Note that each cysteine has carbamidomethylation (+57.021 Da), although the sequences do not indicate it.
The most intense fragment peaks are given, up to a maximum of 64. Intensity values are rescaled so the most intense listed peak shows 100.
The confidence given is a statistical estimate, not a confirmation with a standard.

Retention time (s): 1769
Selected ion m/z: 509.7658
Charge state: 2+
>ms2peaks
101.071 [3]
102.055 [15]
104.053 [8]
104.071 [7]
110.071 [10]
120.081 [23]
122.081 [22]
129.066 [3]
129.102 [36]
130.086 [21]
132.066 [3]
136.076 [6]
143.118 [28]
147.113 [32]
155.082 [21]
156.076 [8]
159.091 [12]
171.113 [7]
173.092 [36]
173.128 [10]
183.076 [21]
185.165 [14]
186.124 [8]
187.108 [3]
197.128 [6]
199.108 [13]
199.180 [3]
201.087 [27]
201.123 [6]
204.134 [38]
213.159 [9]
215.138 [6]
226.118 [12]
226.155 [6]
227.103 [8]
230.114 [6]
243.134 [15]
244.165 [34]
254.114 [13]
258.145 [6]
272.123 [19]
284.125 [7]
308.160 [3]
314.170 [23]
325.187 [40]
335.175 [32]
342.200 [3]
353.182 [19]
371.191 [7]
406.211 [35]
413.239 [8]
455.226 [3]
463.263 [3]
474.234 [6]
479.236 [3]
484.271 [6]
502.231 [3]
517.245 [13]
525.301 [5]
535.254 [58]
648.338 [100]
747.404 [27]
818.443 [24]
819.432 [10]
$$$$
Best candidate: EAAVIEAMGK
Reliability: 99%
Modifications: none; Chemical formula: C43H75N11O15S; Monoisotopic mass: 1017.5165 Da; Explained intensity: 70%; Source protein: Flotillin-2 (FLOT2, Q14254); Observed mass: 1017.517 Da
Peak annotations: 147.113 = y1; 204.134 = y2; 335.175 = y3; 406.211 = y4; 535.254 = y5; 648.338 = y6; 747.404 = y7; 818.443 = y8; 201.087 = b2; 272.123 = b3; 371.191 = b4; 484.271 = b5; 129.102 = y1-H2O; 130.086 = y1-NH3; 186.124 = y2-H2O; 187.108 = y2-NH3; 517.245 = y5-H2O; 183.076 = b2-H2O; 254.114 = b3-H2O; 353.182 = b4-H2O; 102.055 = a1; 173.092 = a2; 143.118 = int. AV-CO; 171.113 = int. AV; 185.165 = int. VI-CO; 213.159 = int. VI; 215.138 = int. IE-CO; 243.134 = int. IE; 314.170 = int. IEA; 342.200 = int. VIE; 413.239 = int. AVIE; 104.053 = M immonium

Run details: Sample organism: Homo sapiens. Sample conditions: method: Q Exactive, LC-MS/MS. The fragmentation method was HCD.